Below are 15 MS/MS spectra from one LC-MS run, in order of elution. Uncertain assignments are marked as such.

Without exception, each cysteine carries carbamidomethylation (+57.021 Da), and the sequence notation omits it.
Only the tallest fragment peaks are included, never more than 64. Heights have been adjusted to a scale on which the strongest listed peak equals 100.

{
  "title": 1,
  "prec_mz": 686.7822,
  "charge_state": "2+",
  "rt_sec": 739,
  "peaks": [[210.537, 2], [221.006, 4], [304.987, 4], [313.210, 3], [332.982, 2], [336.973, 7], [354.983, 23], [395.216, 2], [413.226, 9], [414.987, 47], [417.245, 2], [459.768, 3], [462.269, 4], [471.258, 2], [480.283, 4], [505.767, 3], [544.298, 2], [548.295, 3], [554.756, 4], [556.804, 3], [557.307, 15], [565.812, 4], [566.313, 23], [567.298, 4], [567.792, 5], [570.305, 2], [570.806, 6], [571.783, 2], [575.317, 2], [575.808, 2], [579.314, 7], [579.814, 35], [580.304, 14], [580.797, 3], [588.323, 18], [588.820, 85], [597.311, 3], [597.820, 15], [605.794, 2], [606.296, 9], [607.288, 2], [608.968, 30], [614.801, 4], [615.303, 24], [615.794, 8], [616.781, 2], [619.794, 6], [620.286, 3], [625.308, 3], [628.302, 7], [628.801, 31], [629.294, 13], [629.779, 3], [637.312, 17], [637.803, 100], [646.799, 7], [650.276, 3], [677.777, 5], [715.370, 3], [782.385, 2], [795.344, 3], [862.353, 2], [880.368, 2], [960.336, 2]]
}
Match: RRS(+79.97)TS(+79.97)PDHTR
Confidence in the match: 0.60
Could also be: RRST(+79.97)S(+79.97)PDHTR (confidence 0.25); RRS(+79.97)T(+79.97)SPDHTR (confidence 0.05)
The peaks do not settle the modification site.
Neutral mass: 1371.550 Da
Peak identities (best match): 313.21 -> b2, 395.22 -> y3-H2O, 413.23 -> y3, 607.29 -> y5-H2O, 625.31 -> y5, 637.80 -> precursor-H3PO4 2+, 650.28 -> b5-H3PO4, 677.78 -> precursor-H2O 2+, 862.35 -> b7-H3PO4, 960.34 -> b7

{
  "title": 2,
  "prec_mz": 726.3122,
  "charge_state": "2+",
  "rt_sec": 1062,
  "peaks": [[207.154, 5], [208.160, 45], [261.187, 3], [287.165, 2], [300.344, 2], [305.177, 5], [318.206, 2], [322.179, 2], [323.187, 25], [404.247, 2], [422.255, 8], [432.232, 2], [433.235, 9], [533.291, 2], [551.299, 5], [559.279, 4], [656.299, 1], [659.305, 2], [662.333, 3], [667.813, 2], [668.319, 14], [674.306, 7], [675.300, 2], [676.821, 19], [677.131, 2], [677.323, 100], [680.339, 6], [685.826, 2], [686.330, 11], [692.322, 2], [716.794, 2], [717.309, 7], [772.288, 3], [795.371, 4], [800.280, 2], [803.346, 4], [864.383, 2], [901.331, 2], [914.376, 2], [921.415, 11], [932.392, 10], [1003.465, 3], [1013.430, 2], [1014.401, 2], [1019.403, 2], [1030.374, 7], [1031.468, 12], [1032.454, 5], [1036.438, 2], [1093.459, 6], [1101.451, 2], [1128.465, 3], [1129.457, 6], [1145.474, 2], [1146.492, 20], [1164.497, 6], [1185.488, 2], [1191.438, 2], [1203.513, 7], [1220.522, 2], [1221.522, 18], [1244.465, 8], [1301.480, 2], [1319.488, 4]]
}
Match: not identified
Neutral mass: 1450.610 Da

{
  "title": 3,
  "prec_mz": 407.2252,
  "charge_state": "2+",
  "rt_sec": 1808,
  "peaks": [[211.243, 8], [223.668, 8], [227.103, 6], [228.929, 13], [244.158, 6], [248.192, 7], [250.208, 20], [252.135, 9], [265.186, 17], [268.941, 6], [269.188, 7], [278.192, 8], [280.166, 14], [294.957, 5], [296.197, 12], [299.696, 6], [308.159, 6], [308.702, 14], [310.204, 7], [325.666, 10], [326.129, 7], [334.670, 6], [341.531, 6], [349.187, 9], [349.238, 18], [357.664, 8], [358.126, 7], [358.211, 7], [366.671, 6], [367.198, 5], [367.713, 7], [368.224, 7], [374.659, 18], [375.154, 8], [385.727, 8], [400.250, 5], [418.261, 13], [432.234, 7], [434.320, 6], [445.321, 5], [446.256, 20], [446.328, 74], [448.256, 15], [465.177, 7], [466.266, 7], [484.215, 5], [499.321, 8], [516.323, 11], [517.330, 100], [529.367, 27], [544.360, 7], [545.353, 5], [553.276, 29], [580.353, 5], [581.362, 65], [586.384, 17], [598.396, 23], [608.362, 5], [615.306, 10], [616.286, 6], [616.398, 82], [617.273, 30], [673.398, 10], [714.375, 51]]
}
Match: no confident match
Neutral mass: 812.436 Da

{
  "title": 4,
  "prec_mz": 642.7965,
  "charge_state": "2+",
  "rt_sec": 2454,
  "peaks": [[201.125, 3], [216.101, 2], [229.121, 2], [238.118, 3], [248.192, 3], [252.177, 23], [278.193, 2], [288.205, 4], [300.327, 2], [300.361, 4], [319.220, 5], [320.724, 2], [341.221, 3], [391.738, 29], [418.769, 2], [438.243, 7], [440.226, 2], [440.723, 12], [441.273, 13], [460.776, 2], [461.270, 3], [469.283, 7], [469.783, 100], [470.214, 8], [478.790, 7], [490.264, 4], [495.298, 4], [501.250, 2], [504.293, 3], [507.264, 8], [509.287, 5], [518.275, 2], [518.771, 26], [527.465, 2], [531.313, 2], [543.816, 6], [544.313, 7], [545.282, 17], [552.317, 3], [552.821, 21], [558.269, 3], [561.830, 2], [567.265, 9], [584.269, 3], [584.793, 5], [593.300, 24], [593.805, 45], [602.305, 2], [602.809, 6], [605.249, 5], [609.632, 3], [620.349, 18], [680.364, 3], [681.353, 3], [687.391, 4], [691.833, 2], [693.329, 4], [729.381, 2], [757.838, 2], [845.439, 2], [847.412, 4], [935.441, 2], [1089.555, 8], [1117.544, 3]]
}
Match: unknown
Neutral mass: 1283.578 Da

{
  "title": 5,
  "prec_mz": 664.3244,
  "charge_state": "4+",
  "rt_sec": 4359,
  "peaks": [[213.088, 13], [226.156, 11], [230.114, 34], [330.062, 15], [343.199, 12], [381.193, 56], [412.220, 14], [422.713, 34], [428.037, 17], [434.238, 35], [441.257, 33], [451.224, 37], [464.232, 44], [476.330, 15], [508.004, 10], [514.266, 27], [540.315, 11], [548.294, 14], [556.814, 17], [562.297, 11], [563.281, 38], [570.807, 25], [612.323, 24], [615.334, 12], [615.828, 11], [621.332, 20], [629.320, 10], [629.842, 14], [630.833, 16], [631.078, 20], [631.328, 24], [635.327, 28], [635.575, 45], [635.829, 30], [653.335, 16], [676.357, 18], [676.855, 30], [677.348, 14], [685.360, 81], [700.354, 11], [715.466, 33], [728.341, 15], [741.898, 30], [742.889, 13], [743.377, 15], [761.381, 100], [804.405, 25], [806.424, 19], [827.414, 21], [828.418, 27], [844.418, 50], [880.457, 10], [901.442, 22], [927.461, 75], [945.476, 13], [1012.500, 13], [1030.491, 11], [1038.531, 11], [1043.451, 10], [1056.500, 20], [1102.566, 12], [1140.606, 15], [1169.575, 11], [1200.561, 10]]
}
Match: KPDAKPENFITQIETT(+79.97)PTETASR
Confidence in the match: 0.98
Formula: C111H181N30O43P | Monoisotopic mass: 2653.2636 Da | Cleavages seen: 13 of 22 | Neutral mass: 2653.268 Da
Peak identities: 213.09 -> int(PD), 226.16 -> b2, 230.11 -> int(TQ), 343.20 -> int(ITQ), 381.19 -> y7 2+, 412.22 -> b4, 422.71 -> y8-H3PO4 2+, 434.24 -> y4, 514.27 -> b9 2+, 540.32 -> b5, 562.30 -> b10-NH3 2+, 563.28 -> y5, 570.81 -> b10 2+, 612.32 -> b11-H2O 2+, 621.33 -> b11 2+, 676.36 -> b12-H2O 2+, 676.86 -> b12-NH3 2+, 685.36 -> b12 2+, 741.90 -> b13 2+, 743.38 -> y7-H2O, 761.38 -> y7, 806.42 -> b14 2+, 844.42 -> y8-H3PO4, 880.46 -> b8, 945.48 -> y9-H3PO4, 1043.45 -> y9, 1140.61 -> b10

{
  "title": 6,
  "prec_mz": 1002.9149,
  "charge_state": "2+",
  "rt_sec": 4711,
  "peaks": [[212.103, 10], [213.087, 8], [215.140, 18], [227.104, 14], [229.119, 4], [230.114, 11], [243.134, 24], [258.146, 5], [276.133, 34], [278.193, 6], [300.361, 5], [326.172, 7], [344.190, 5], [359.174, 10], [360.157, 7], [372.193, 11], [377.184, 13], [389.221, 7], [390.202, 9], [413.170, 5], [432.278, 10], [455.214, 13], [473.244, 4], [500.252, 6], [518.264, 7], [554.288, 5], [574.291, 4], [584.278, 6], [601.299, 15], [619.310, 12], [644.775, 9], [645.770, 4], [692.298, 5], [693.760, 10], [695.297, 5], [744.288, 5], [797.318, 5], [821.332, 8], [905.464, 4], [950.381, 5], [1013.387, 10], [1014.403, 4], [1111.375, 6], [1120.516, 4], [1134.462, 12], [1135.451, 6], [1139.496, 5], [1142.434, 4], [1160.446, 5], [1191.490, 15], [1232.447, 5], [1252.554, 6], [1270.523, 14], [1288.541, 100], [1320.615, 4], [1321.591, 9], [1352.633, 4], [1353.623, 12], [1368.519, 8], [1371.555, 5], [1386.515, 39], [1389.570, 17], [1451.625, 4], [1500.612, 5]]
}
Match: ELFQTPGPSEES(+79.97)MTDEK
Confidence in the match: 0.60
Could also be: ELFQTPGPSEESMT(+79.97)DEK (confidence 0.35)
The peaks do not settle the modification site.
Neutral mass: 2003.815 Da
Peak identities (best match): 212.10 -> int(QT-H2O), 215.14 -> a2, 230.11 -> int(QT), 243.13 -> b2, 258.15 -> y2-H2O, 276.13 -> int(FQ), 359.17 -> int(FQT-H2O), 372.19 -> b3-H2O, 377.18 -> int(FQT), 389.22 -> int(LFQ), 390.20 -> b3, 500.25 -> b4-H2O, 518.26 -> b4, 601.30 -> b5-H2O, 619.31 -> b5, 644.78 -> y12-H3PO4 2+, 692.30 -> y6-H3PO4, 693.76 -> y12 2+, 695.30 -> y13-H3PO4 2+, 744.29 -> y13 2+, 821.33 -> y7-H3PO4, 950.38 -> y8-H3PO4, 1134.46 -> y10-H3PO4, 1191.49 -> y11-H3PO4, 1232.45 -> y10, 1288.54 -> y12-H3PO4, 1368.52 -> y12-H2O, 1386.52 -> y12, 1389.57 -> y13-H3PO4

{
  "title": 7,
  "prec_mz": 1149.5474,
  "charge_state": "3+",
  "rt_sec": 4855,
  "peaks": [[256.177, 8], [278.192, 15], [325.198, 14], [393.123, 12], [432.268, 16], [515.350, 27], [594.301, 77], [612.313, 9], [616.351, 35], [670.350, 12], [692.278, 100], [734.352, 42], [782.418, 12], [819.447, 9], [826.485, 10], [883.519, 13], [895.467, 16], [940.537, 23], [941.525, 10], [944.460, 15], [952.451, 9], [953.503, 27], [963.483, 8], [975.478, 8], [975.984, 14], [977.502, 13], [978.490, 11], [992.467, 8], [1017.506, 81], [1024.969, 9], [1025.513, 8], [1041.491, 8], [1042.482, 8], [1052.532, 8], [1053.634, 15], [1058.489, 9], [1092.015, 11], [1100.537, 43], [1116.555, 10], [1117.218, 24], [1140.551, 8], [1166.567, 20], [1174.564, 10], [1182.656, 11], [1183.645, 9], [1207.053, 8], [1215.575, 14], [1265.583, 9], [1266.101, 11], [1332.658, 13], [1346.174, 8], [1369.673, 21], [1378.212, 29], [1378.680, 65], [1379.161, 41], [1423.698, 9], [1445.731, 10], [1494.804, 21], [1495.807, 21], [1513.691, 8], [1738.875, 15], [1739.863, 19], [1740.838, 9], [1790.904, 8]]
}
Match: RVS(+79.97)GPDPKPGSNCSPAQSVLSEVPSVPTNGM(+15.99)AK
Confidence in the match: 0.90
Formula: C140H233N42O53PS2 | Monoisotopic mass: 3445.6007 Da | Cleavages seen: 8 of 32 | Neutral mass: 3445.620 Da
Peak identities: 256.18 -> b2, 325.20 -> b3-H3PO4, 594.30 -> b6-H3PO4, 670.35 -> y7-CH4SO, 692.28 -> b6, 734.35 -> y7, 819.45 -> b8-H3PO4, 952.45 -> b19-H3PO4 2+, 953.50 -> y10-CH4SO, 1017.51 -> y10, 1052.53 -> b21-H3PO4 2+, 1116.56 -> y11, 1166.57 -> b23-H3PO4 2+, 1207.05 -> b23-NH3 2+, 1215.58 -> b23 2+, 1265.58 -> y25 2+, 1332.66 -> y13, 1369.67 -> y27-NH3 2+, 1445.73 -> y14

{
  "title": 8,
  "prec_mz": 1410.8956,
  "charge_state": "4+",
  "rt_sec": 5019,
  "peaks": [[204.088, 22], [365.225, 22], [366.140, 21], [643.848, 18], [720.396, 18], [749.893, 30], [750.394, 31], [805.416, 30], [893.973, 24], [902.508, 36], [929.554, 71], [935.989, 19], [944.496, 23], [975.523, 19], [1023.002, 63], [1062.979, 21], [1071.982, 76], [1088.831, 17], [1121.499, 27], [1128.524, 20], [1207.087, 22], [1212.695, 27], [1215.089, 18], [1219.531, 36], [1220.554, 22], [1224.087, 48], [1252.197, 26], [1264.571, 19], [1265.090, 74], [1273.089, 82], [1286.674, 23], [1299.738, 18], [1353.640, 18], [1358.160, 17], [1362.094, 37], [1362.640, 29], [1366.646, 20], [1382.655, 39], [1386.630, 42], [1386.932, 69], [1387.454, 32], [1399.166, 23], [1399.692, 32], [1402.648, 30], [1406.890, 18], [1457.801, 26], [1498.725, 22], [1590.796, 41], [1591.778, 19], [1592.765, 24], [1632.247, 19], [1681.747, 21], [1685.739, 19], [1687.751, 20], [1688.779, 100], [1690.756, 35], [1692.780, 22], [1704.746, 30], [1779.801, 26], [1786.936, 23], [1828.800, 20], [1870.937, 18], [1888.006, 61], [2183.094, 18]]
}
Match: unknown
Neutral mass: 5639.553 Da

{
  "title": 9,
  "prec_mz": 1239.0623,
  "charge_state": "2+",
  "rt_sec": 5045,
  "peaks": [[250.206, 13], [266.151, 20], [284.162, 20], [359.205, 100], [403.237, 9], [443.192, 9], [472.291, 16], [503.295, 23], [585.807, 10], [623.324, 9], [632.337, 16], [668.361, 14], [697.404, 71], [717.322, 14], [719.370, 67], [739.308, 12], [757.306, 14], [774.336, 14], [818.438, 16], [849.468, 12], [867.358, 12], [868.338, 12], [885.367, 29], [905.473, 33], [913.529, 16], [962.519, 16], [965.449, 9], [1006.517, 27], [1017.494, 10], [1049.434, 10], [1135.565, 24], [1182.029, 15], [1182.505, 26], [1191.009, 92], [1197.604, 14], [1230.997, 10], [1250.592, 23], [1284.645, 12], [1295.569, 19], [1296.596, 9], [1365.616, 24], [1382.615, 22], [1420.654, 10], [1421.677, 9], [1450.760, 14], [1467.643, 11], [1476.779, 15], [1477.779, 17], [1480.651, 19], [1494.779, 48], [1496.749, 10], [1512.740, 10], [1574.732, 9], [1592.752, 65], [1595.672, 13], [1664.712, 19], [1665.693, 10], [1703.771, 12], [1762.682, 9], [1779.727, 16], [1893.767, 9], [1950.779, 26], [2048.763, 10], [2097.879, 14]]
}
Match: AEGGQGEQQPLSGSWTS(+79.97)PQLPSR
Confidence in the match: 0.80
Could also be: AEGGQGEQQPLSGSWT(+79.97)SPQLPSR (confidence 0.10)
The peaks do not settle the modification site.
Neutral mass: 2476.110 Da
Peak identities (best match): 359.21 -> y3, 443.19 -> b5, 472.29 -> y4, 697.40 -> y6, 739.31 -> b8-H2O, 757.31 -> b8, 867.36 -> b9-H2O, 868.34 -> b9-NH3, 885.37 -> b9, 965.45 -> y8, 1197.60 -> y11-H3PO4, 1284.65 -> y12-H3PO4, 1295.57 -> y11, 1382.62 -> y12, 1494.78 -> y14-H3PO4, 1574.73 -> y14-H2O, 1592.75 -> y14, 1703.77 -> y15-NH3, 1762.68 -> b17-H2O

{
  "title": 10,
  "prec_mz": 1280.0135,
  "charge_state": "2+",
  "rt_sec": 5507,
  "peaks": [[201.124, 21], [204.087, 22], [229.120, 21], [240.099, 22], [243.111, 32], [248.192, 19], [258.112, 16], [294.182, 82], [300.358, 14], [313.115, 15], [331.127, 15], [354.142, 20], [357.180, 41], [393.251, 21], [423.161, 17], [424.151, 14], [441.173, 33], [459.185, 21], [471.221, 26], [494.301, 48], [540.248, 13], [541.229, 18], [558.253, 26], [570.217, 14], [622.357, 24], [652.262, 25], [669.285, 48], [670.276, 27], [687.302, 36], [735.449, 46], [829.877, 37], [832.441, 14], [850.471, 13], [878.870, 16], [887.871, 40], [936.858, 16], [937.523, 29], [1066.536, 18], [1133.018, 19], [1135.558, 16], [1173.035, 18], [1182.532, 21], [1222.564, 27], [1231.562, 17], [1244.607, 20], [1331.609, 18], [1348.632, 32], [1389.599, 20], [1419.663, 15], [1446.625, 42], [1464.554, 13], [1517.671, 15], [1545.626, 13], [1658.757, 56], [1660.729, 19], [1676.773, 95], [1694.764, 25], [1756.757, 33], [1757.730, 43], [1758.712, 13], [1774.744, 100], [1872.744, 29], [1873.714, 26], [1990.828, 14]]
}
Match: VEQNSEPCAGS(+79.97)SS(+79.97)ESDLQTVFK
Confidence in the match: 0.40
Could also be: VEQNSEPCAGSS(+79.97)S(+79.97)ESDLQTVFK (confidence 0.35); VEQNSEPCAGSS(+79.97)SES(+79.97)DLQTVFK (confidence 0.05); VEQNSEPCAGS(+79.97)SSES(+79.97)DLQTVFK (confidence 0.05)
The peaks do not settle the modification site.
Neutral mass: 2558.012 Da
Peak identities (best match): 201.12 -> a2, 229.12 -> b2, 240.10 -> int(EQ-H2O), 243.11 -> int(QN), 258.11 -> int(EQ), 294.18 -> y2, 313.12 -> int(NSE-H2O), 331.13 -> int(NSE), 357.18 -> b3, 393.25 -> y3, 459.19 -> int(EQNS), 471.22 -> b4, 494.30 -> y4, 540.25 -> b5-H2O, 541.23 -> b5-NH3, 558.25 -> b5, 622.36 -> y5, 669.29 -> b6-H2O, 670.28 -> b6-NH3, 687.30 -> b6, 735.45 -> y6, 850.47 -> y7, 887.87 -> y16-H3PO4 2+, 936.86 -> y16 2+, 1066.54 -> y9, 1135.56 -> y10-H3PO4, 1389.60 -> y12-H3PO4, 1446.63 -> y13-H3PO4, 1517.67 -> y14-H3PO4, 1774.74 -> y16-H3PO4, 1872.74 -> y16, 1990.83 -> y18-H3PO4

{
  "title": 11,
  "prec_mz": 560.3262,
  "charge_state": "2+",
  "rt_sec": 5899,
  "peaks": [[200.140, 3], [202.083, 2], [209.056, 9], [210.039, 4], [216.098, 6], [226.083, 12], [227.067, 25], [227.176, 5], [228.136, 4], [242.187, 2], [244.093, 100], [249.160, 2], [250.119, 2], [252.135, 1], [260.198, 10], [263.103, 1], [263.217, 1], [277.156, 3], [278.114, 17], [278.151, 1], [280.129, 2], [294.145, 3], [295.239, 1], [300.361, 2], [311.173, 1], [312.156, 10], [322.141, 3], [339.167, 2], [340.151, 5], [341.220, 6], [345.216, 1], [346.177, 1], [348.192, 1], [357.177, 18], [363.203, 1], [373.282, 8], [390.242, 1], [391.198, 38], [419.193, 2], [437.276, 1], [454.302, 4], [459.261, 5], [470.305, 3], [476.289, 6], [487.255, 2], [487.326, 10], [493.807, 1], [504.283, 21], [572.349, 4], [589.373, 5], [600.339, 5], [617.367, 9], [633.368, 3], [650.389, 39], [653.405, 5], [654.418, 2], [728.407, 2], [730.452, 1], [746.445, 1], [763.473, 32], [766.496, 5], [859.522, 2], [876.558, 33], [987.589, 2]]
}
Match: DQLIYNLLK
Confidence in the match: 0.95
Formula: C52H86N12O15 | Monoisotopic mass: 1118.6336 Da | Cleavages seen: 6 of 8 | Neutral mass: 1118.638 Da
Peak identities: 200.14 -> int(NL-CO), 216.10 -> a2, 226.08 -> b2-H2O, 227.07 -> b2-NH3, 227.18 -> int(LI), 228.14 -> int(NL), 242.19 -> y2-H2O, 244.09 -> b2, 249.16 -> int(IY-CO), 250.12 -> int(YN-CO), 260.20 -> y2, 277.16 -> int(IY), 278.11 -> int(YN), 339.17 -> b3-H2O, 340.15 -> b3-NH3, 341.22 -> int(NLL), 357.18 -> b3, 373.28 -> y3, 390.24 -> int(LIY), 391.20 -> int(IYN), 487.33 -> y4, 504.28 -> int(LIYN), 633.37 -> y5-NH3, 650.39 -> y5, 746.45 -> y6-NH3, 763.47 -> y6, 876.56 -> y7, 987.59 -> y8-NH3

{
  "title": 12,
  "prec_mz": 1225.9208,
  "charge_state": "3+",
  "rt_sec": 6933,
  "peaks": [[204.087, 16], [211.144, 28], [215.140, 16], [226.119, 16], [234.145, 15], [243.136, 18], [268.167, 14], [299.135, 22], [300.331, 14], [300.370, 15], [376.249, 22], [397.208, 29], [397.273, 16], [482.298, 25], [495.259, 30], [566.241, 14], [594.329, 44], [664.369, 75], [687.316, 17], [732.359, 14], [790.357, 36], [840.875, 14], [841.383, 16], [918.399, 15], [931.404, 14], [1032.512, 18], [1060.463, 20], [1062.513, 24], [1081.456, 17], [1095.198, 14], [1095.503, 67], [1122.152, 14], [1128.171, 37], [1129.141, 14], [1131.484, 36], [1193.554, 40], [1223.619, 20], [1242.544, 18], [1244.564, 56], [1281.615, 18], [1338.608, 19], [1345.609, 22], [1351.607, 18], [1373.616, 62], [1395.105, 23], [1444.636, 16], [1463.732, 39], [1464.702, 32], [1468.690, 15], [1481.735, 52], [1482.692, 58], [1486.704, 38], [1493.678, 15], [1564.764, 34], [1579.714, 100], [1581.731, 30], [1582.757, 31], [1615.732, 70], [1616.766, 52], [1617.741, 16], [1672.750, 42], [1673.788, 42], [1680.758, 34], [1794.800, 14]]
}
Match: KLDDQSEDEALELEGPLITPGSGSIYSS(+79.97)PGLYSK
Confidence in the match: 0.65
Could also be: KLDDQSEDEALELEGPLITPGSGSIYS(+79.97)SPGLYSK (confidence 0.25)
The peaks do not settle the modification site.
Neutral mass: 3674.741 Da
Peak identities (best match): 211.14 -> int(PL), 215.14 -> int(IT), 234.15 -> y2, 243.14 -> int(LE), 268.17 -> int(GPL), 299.14 -> int(PGSG), 397.21 -> y3, 566.24 -> b10 2+, 664.37 -> y6, 687.32 -> b12 2+, 790.36 -> y15 2+, 840.88 -> y16 2+, 841.38 -> y16 2+ isotope, 918.40 -> y8, 931.40 -> b8, 1060.46 -> b9, 1081.46 -> y9, 1095.50 -> y21 2+, 1131.48 -> b10, 1244.56 -> b11, 1338.61 -> y12, 1345.61 -> a12, 1373.62 -> b12, 1468.69 -> b13-H2O, 1481.74 -> y15-H3PO4, 1486.70 -> b13, 1579.71 -> y15, 1582.76 -> y16-H3PO4, 1615.73 -> b14, 1672.75 -> b15, 1680.76 -> y16

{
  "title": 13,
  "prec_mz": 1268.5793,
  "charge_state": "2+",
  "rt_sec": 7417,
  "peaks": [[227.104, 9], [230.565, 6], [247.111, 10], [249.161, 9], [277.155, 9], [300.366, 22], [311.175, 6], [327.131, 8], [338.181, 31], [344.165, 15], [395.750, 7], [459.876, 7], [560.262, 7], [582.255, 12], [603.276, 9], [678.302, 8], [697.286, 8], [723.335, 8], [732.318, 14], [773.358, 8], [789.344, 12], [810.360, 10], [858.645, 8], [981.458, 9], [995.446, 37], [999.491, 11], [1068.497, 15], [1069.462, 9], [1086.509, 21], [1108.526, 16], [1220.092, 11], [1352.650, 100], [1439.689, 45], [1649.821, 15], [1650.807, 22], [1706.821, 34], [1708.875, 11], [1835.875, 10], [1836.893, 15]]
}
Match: YIS(+79.97)QEEGPLSPFLGQLDEDYR
Confidence in the match: 0.90
Formula: C110H163N26O41P | Monoisotopic mass: 2535.1207 Da | Cleavages seen: 12 of 20 | Neutral mass: 2535.144 Da
Peak identities: 249.16 -> a2, 277.16 -> b2, 338.18 -> y2, 582.26 -> y4, 603.28 -> b5-H3PO4, 697.29 -> y5, 732.32 -> b6-H3PO4, 789.34 -> b7-H3PO4, 810.36 -> y6, 995.45 -> y8, 999.49 -> b9-H3PO4, 1086.51 -> b10-H3PO4, 1108.53 -> y9, 1352.65 -> y11, 1439.69 -> y12, 1649.82 -> y14, 1706.82 -> y15, 1835.88 -> y16, 1836.89 -> y16 isotope

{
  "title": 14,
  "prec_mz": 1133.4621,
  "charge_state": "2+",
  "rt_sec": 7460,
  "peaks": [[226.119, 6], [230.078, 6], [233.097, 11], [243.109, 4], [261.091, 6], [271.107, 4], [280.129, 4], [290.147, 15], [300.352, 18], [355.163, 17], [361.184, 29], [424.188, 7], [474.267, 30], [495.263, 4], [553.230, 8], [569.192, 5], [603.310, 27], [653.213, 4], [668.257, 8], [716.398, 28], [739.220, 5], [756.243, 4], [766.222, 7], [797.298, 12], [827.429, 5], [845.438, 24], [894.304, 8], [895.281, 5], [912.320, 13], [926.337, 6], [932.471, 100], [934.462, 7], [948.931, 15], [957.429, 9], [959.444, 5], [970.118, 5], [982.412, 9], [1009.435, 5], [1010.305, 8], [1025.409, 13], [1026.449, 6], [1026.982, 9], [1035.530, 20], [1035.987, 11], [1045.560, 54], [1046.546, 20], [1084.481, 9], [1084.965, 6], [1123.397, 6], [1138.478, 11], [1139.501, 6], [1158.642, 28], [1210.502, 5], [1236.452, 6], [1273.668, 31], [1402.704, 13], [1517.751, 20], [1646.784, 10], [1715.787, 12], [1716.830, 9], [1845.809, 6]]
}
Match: VGS(+79.97)ES(+79.97)EDEDLLSELELADR
Confidence in the match: 0.99
Formula: C86H142N22O45P2 | Monoisotopic mass: 2264.8975 Da | Cleavages seen: 13 of 18 | Neutral mass: 2264.910 Da
Peak identities: 226.12 -> b3-H3PO4, 290.15 -> y2, 355.16 -> b4-H3PO4, 361.18 -> y3, 474.27 -> y4, 603.31 -> y5, 716.40 -> y6, 766.22 -> b7-H3PO4, 827.43 -> y7-H2O, 845.44 -> y7, 895.28 -> b8-H3PO4, 932.47 -> y8, 1010.31 -> b9-H3PO4, 1045.56 -> y9, 1084.48 -> precursor-H3PO4 2+, 1123.40 -> b10-H3PO4, 1158.64 -> y10, 1273.67 -> y11, 1402.70 -> y12, 1517.75 -> y13, 1646.78 -> y14, 1715.79 -> y15-H3PO4

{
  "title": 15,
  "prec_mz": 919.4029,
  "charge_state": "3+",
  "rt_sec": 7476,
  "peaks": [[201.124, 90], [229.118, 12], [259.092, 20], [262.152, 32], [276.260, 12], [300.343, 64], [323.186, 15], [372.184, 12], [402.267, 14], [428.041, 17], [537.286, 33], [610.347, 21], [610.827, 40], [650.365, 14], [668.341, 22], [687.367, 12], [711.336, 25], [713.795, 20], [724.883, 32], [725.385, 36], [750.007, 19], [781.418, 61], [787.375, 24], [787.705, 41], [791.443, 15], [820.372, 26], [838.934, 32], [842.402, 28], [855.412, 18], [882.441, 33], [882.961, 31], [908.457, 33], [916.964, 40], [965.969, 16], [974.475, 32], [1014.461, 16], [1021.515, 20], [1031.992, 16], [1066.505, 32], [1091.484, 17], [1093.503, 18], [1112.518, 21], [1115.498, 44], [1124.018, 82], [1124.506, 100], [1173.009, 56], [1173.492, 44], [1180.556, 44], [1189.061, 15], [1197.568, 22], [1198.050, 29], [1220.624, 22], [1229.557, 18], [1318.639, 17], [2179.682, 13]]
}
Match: SLLDS(+79.97)DDS(+79.97)SDLLDFALSASRPESR
Confidence in the match: 0.75
Could also be: SLLDS(+79.97)DDSS(+79.97)DLLDFALSASRPESR (confidence 0.15)
The peaks do not settle the modification site.
Neutral mass: 2755.187 Da
Peak identities (best match): 201.12 -> b2, 262.15 -> y2, 537.29 -> y10 2+, 610.83 -> y11 2+, 668.34 -> y12 2+, 724.88 -> y13 2+, 725.39 -> y13 2+ isotope, 781.42 -> y14 2+, 838.93 -> y15 2+, 882.44 -> y16 2+, 916.96 -> y17-H3PO4 2+, 974.48 -> y18-H3PO4 2+, 1014.46 -> y18-H2O 2+, 1031.99 -> y19-H3PO4 2+, 1115.50 -> y20-H3PO4 2+, 1173.01 -> y21-H3PO4 2+, 1220.62 -> y11, 1229.56 -> y22-H3PO4 2+, 1318.64 -> y12-NH3

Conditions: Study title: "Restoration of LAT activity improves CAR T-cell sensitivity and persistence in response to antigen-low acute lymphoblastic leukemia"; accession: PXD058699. The material is from Homo sapiens. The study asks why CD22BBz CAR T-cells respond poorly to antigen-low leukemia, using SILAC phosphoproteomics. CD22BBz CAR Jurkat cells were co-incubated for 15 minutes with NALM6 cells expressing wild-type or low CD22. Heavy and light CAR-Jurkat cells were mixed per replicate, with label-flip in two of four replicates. Sample conditions: strain: Jurkat (CD22BBz CAR clone) co-incubated with NALM6; material: cells; time: 15 min co-incubation; extract: phosphopeptides (TiO2 and Fe-NTA enrichment); fraction: high pH fraction 11. Digestion of the proteins employed trypsin. Precursors were fragmented using HCD; instrument: Q Exactive HF-X.